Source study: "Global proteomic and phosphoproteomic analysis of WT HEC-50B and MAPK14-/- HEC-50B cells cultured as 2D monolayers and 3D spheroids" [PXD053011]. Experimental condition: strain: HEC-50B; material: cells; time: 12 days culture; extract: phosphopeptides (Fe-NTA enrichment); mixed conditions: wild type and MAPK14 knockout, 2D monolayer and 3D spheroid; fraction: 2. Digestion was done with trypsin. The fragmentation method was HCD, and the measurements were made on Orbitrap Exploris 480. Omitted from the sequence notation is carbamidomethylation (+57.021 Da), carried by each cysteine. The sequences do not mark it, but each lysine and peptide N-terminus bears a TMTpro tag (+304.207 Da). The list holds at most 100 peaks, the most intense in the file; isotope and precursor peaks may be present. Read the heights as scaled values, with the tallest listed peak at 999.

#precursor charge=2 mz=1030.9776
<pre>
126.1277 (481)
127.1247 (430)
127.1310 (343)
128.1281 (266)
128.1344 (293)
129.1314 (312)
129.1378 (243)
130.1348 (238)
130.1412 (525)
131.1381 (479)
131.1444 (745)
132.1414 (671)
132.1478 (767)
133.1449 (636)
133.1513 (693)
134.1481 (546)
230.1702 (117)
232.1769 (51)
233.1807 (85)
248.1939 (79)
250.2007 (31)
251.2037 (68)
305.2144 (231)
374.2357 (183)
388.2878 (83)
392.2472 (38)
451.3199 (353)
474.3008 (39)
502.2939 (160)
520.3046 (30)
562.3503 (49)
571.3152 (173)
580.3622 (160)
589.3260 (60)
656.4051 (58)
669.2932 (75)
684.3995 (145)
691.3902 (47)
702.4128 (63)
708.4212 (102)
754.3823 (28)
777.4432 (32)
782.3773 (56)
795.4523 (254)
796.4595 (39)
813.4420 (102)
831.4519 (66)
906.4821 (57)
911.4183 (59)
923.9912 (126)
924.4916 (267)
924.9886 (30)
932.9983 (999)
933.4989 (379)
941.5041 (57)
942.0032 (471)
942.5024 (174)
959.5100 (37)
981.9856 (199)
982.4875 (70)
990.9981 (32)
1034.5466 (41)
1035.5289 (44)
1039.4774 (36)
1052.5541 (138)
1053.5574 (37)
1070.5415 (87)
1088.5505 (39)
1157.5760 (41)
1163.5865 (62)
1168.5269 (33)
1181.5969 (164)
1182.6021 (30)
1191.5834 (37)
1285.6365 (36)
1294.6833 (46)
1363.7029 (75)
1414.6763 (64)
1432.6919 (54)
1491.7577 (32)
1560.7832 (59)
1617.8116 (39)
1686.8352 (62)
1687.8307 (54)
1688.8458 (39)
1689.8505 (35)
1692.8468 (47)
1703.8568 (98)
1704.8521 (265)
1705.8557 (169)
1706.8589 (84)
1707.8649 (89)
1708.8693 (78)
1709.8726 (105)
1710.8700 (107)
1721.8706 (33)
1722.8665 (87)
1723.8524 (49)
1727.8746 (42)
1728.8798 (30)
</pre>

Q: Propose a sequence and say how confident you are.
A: S(ph)QS(ph)IEQESQEK (99%)

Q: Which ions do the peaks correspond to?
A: 132.1478 = tag reporter, 131.1444 = tag reporter, 133.1513 = tag reporter, 132.1414 = tag reporter, 133.1449 = tag reporter, 134.1481 = tag reporter, 130.1412 = tag reporter, 126.1277 = tag reporter, 131.1381 = tag reporter, 127.1247 = tag reporter, 451.3199 = y1, 127.1310 = tag reporter, 129.1314 = tag reporter, 128.1344 = tag reporter, 924.4916 = y5, 128.1281 = tag reporter, 795.4523 = y4, 129.1378 = tag reporter, 130.1348 = tag reporter, 305.2144 = intact tag, 981.9856 = prec-98^2+, 1181.5969 = y7, 580.3622 = y2, 502.2939 = b2-98, 1052.5541 = y6, 708.4212 = y3, 1363.7029 = y9-98, 669.2932 = b3-98, 982.4875 = prec-98^2+ M+1, 1163.5865 = y7-18, 911.4183 = b5-98, 906.4821 = y5-18, 782.3773 = b4-98, 562.3503 = y2-18, 691.3902 = y3-17, 1294.6833 = y8, 1035.5289 = y6-17, 1034.5466 = y6-18, 796.4595 = y4 M+1, 1053.5574 = y6 M+1, 1039.4774 = b6-98, 1168.5269 = b7-98, 1491.7577 = y10-98, 777.4432 = y4-18, 1182.6021 = y7 M+1

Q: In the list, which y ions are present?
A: y1, y2, y3, y4, y5, y6, y7 and y8.

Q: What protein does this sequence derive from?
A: Pre-mRNA-splicing factor 38B (PRPF38B, Q5VTL8), residues 527 to 537.

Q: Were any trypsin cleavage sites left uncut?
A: Missed cleavages: none.